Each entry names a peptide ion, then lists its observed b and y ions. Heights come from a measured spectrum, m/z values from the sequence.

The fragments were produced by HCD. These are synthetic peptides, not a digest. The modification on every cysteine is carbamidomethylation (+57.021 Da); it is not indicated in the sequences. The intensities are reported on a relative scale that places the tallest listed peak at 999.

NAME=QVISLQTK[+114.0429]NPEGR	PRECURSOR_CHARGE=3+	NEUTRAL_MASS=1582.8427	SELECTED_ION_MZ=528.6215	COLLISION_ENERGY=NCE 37
peak	m/e	I(rel)	Ion
1	175.119	220	y1
2	181.095	10	y3^2
3	228.134	110	b2
4	229.622	110	y4^2
5	232.140	290	y2
6	341.218	10	b3
7	361.183	100	y3
8	407.712	20	y6^2
9	428.250	30	b4
10	458.236	999	y4
11	572.279	609	y5
12	814.417	170	y6
13	915.464	280	y7
14	1043.523	100	y8
15	1156.607	20	y9
16	1243.639	20	y10
$$$$

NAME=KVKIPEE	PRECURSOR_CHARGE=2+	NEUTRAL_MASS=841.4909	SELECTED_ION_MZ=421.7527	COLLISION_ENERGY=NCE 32
peak	m/e	I(rel)	Ion
1	148.060	320	y1
2	228.171	140	b2
3	277.103	60	y2
4	283.705	50	b5^2
5	348.226	80	b6^2
6	356.266	50	b3
7	374.156	999	y3
8	469.350	120	b4
9	487.240	120	y4
10	615.335	160	y5
11	695.445	50	b6
12	714.403	130	y6
$$$$

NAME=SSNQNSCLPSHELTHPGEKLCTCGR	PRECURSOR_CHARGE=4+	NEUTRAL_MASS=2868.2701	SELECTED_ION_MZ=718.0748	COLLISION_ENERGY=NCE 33
peak	m/e	I(rel)	Ion
1	175.071	140	b2
2	175.119	70	y1
3	392.171	60	y3
4	417.173	80	b4
5	447.718	60	y7^2
6	493.219	90	y4
7	589.276	999	y10^2
8	598.951	70	y15^3
9	653.249	190	y5
10	657.806	100	y11^2
11	659.290	70	b18^3
12	660.312	360	y17^3
13	698.007	130	y18^3
14	764.872	130	y13^2
15	766.333	220	y6
16	780.361	170	y20^3
17	818.375	90	y21^3
18	829.393	200	y14^2
19	894.428	170	y7
20	897.922	180	y15^2
21	941.438	120	y16^2
22	989.965	739	y17^2
23	1023.471	70	y8
24	1046.507	90	y18^2
25	1080.492	80	y9
26	1126.522	120	y19^2
27	1177.545	480	y10
28	1227.060	90	y21^2
29	1314.604	90	y11
$$$$

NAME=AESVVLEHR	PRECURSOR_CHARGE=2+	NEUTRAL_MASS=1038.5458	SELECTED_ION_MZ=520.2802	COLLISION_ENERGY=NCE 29
peak	m/e	I(rel)	Ion
1	175.119	130	y1
2	201.087	490	b2
3	277.656	20	y4^2
4	288.119	280	b3
5	312.178	270	y2
6	327.190	150	y5^2
7	376.724	90	y6^2
8	387.187	120	b4
9	420.240	490	y7^2
10	441.220	260	y3
11	484.762	120	y8^2
12	486.256	50	b5
13	554.305	719	y4
14	653.373	999	y5
15	752.441	260	y6
16	839.473	919	y7
17	865.441	20	b8
18	968.516	20	y8
$$$$

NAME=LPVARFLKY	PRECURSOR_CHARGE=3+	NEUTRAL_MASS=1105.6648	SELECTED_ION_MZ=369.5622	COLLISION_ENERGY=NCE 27
peak	m/e	I(rel)	Ion
1	182.081	180	y1
2	211.144	20	b2
3	310.176	120	y2
4	342.713	40	b6^2
5	399.237	130	y6^2
6	448.771	340	y7^2
7	497.298	999	y8^2
8	570.329	20	y4
9	684.419	310	b6
10	726.430	20	y5
11	797.467	270	y6
12	896.535	140	y7
$$$$

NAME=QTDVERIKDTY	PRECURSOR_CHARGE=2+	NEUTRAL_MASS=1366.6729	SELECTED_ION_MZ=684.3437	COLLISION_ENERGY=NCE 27
peak	m/e	I(rel)	Ion
1	182.081	400	y1
2	230.114	400	b2
3	283.129	649	y2
4	345.140	200	b3
5	398.156	150	y3
6	444.209	150	b4
7	485.769	150	b8^2
8	512.277	300	y8^2
9	526.251	450	y4
10	543.283	599	b9^2
11	569.791	200	y9^2
12	573.251	50	b5
13	593.807	999	b10^2
14	620.314	300	y10^2
15	639.335	150	y5
16	729.353	100	b6
17	795.436	300	y6
18	842.437	400	b7
19	924.479	500	y7
20	970.532	549	b8
21	1023.547	350	y8
22	1085.559	450	b9
23	1138.574	949	y9
24	1239.622	250	y10
$$$$

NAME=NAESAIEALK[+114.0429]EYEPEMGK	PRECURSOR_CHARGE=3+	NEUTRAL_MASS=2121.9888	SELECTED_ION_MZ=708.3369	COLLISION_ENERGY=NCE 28
peak	m/e	I(rel)	Ion
1	147.113	110	y1
2	186.087	500	b2
3	204.134	200	y2
4	315.130	200	b3
5	335.175	80	y3
6	402.162	60	b4
7	473.199	90	b5
8	561.270	999	y5
9	612.782	170	y9^2
10	669.324	120	y10^2
11	690.313	220	y6
12	704.842	100	y11^2
13	769.364	110	y12^2
14	825.906	270	y13^2
15	853.376	390	y7
16	861.424	190	y14^2
17	904.940	350	y15^2
18	960.438	150	b16^2
19	969.462	480	y16^2
20	982.419	609	y8
21	1224.557	370	y9
22	1408.678	100	y11
23	1537.720	90	y12
$$$$

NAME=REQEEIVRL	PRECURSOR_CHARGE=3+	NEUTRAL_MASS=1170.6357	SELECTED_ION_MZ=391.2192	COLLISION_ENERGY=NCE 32
peak	m/e	I(rel)	Ion
1	132.102	360	y1
2	207.608	40	b3^2
3	250.681	20	y4^2
4	286.151	330	b2
5	288.203	200	y2
6	387.271	999	y3
7	414.210	430	b3
8	500.355	639	y4
9	543.252	410	b4
10	629.398	200	y5
11	672.295	250	b5
12	758.441	50	y6
$$$$

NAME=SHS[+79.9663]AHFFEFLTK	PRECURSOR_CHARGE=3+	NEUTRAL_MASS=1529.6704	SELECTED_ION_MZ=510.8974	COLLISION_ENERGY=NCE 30
peak	m/e	I(rel)	Ion
1	147.113	729	y1
2	225.098	639	b2
3	248.160	709	y2
4	300.600	929	b5^2
5	361.245	150	y3
6	374.134	350	b6^2
7	447.668	170	b7^2
8	466.250	210	y7^2
9	508.313	280	y4
10	512.190	999	b8^2
11	534.779	130	y8^2
12	570.298	80	y9^2
13	585.724	749	b9^2
14	600.193	649	b5
15	637.356	639	y5
16	642.266	160	b10^2
17	653.797	160	y10^2
18	747.261	90	b6
19	784.424	969	y6
20	894.329	70	b7
21	931.492	470	y7
22	1023.372	180	b8
23	1170.440	200	b9
$$$$

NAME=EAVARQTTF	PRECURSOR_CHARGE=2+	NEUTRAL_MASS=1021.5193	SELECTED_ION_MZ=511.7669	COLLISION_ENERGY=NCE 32
peak	m/e	I(rel)	Ion
1	166.086	677	y1
2	201.087	999	b2
3	267.134	208	y2
4	411.727	281	y7^2
5	527.294	42	b5
6	652.341	156	y5
7	655.352	62	b6
8	723.378	531	y6
9	756.400	104	b7
10	822.447	895	y7
11	857.448	125	b8
12	893.484	73	y8
$$$$